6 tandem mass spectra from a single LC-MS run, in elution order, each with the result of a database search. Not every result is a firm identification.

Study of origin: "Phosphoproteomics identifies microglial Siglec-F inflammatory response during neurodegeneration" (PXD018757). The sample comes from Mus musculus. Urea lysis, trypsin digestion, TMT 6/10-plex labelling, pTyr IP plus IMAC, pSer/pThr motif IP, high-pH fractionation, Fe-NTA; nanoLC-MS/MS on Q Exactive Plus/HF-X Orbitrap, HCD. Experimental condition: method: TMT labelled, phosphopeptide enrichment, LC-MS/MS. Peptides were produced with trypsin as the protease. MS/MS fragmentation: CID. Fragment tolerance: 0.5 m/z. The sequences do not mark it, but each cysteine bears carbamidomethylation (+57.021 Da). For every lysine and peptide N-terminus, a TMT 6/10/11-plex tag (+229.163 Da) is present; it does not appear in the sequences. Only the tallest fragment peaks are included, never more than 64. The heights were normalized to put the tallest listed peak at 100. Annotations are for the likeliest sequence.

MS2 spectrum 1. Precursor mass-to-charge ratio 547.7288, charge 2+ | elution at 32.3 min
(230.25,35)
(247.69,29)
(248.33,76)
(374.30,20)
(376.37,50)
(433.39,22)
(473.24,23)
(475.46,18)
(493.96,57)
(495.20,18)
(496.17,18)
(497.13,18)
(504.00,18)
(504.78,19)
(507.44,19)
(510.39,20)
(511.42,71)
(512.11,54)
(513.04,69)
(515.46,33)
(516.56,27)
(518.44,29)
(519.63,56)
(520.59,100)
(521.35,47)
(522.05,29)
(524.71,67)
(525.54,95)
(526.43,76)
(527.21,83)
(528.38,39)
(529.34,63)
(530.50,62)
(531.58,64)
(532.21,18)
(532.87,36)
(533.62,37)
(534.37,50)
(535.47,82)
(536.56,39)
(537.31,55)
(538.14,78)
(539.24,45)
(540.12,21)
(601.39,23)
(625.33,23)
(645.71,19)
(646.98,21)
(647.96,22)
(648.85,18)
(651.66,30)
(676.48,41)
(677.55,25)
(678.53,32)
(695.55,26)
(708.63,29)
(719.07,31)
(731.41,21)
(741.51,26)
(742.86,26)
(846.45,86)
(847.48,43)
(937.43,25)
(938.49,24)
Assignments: no assignments
Best match: unassigned

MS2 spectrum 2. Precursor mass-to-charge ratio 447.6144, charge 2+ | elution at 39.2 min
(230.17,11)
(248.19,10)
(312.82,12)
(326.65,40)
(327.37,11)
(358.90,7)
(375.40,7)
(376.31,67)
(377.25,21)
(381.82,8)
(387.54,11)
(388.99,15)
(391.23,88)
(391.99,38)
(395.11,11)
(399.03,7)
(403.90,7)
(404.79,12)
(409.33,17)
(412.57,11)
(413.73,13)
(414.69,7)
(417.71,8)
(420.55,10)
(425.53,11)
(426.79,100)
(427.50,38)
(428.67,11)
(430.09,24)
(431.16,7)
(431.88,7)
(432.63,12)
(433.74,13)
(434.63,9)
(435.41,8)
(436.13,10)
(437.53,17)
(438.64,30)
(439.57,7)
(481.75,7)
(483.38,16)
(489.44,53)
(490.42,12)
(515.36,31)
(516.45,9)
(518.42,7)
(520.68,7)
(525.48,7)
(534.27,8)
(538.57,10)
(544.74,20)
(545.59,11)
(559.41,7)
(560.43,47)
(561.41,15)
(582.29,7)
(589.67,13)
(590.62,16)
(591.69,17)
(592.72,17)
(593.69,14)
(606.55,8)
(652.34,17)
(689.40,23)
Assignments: no assignments
Best match: no reliable match

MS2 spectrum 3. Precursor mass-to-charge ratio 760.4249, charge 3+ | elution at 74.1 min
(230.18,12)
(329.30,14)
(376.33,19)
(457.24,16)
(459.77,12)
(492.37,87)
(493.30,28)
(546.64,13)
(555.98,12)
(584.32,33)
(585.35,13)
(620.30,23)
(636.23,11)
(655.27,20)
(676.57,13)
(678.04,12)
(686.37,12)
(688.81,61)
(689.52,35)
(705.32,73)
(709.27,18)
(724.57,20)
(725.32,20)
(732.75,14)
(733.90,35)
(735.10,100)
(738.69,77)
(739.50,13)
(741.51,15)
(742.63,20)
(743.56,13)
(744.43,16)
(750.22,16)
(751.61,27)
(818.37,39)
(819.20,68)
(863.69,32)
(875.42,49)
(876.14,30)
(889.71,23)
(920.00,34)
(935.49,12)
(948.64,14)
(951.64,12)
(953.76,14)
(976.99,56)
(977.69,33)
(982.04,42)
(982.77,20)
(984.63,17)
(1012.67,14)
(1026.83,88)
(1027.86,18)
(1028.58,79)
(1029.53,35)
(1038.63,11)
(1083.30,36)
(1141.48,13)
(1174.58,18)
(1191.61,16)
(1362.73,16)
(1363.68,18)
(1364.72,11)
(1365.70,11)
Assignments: no assignments
Best match: no reliable match

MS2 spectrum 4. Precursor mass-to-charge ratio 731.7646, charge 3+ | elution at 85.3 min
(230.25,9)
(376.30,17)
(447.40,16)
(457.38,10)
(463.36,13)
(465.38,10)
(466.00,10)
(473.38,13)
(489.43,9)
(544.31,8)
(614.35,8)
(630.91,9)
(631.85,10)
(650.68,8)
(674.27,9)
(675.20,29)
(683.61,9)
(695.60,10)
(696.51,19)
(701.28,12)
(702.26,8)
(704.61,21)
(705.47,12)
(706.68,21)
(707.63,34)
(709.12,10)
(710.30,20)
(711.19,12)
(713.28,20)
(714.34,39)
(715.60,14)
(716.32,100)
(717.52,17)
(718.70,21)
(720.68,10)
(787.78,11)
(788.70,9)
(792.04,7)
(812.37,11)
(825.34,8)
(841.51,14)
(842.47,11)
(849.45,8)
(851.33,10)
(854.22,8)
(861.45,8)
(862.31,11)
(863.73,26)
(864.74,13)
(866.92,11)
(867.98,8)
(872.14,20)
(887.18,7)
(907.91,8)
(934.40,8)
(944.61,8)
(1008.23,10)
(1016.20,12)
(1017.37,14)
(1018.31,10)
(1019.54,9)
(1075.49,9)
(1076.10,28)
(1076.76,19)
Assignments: no assignments
Best match: not identified

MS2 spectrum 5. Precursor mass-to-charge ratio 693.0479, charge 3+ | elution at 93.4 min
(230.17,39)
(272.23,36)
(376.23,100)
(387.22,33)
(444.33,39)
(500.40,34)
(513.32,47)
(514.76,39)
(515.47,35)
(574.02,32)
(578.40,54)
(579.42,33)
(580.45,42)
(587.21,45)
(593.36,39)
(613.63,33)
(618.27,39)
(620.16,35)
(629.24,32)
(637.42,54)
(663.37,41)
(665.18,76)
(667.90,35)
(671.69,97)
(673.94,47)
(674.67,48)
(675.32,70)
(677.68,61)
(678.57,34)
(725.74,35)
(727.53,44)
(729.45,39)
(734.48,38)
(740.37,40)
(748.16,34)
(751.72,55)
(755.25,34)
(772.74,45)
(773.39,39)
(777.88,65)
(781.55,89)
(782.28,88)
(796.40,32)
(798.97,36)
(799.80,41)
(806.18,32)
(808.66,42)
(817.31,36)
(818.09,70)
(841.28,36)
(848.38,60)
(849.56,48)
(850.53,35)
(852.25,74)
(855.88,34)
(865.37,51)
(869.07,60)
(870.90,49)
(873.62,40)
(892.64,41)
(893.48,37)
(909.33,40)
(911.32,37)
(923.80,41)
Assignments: no assignments
Best match: no reliable match

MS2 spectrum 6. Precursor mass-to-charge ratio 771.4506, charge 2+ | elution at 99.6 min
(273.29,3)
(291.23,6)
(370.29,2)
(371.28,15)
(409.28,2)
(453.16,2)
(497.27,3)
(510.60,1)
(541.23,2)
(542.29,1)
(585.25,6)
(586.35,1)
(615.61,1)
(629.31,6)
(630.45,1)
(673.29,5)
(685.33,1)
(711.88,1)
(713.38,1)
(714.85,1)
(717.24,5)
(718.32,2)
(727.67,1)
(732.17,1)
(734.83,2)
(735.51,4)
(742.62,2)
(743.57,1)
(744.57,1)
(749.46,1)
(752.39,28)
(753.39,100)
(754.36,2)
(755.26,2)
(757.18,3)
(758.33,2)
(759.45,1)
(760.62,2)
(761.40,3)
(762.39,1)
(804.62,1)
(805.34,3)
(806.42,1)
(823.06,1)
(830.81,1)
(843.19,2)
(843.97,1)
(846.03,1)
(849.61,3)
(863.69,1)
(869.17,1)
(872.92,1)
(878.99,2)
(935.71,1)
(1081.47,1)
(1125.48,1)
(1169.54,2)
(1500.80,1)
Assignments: no assignments
Best match: unknown